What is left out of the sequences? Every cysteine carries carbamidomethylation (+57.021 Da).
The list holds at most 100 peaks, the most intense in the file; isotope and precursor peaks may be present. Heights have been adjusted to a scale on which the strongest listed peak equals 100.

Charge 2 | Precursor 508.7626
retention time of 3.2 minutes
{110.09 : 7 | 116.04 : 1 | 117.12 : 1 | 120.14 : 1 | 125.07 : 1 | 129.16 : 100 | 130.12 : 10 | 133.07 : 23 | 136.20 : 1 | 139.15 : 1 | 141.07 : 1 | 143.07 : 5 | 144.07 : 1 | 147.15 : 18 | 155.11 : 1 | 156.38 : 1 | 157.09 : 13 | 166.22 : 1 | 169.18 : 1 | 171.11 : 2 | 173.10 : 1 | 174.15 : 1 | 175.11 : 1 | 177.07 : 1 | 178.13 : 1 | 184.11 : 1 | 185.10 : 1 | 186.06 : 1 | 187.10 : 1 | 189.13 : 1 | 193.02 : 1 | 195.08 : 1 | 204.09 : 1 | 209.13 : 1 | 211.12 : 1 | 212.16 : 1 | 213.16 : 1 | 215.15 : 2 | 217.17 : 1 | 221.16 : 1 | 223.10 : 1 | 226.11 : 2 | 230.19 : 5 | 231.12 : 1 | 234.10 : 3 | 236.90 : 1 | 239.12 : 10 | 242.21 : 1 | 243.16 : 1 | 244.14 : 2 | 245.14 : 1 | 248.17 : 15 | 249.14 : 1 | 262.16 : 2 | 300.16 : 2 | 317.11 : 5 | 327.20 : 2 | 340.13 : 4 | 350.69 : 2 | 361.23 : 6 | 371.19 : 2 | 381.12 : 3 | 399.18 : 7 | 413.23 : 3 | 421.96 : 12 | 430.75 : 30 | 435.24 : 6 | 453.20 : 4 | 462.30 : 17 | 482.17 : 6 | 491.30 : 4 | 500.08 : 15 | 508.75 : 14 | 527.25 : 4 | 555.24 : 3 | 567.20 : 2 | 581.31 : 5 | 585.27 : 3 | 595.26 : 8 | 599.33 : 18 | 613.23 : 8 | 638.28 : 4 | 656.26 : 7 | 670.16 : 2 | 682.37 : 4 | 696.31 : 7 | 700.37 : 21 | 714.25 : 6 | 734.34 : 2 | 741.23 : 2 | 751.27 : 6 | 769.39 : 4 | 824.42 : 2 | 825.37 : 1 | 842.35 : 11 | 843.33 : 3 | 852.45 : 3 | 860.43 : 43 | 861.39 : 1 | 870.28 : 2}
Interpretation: GVCTHTLTK - secure
PTMs: only the fixed ones | Chemical formula: C42H73N13O14S | Theoretical neutral mass: 1015.5121 Da | Error: -1.4 ppm | Share of listed intensity explained: 64% | Residues the ladder does not order: G1-V2
Labelled peaks: 110.09 (immonium H), 129.16 (a2), 147.15 (y1), 157.09 (b2), 230.19 (y2-H2O), 248.17 (y2), 317.11 (b3), 350.69 (y6 2+), 361.23 (y3), 430.75 (y7 2+), 462.30 (y4), 500.08 (parent-H2O 2+), 527.25 (a5), 555.24 (b5), 581.31 (y5-H2O), 599.33 (y5), 638.28 (b6-H2O), 656.26 (b6), 682.37 (y6-H2O), 700.37 (y6), 751.27 (b7-H2O), 769.39 (b7), 842.35 (y7-H2O or a8), 852.45 (b8-H2O), 860.43 (y7), 861.39 (y7 isotope), 870.28 (b8)

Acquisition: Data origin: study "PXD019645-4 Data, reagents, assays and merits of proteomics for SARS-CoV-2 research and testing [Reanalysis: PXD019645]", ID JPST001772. Proteins were proteolysed with trypsin. Which instrument? Orbitrap Fusion Lumos. Fragment masses are of low resolution, good to about 0.5 m/z.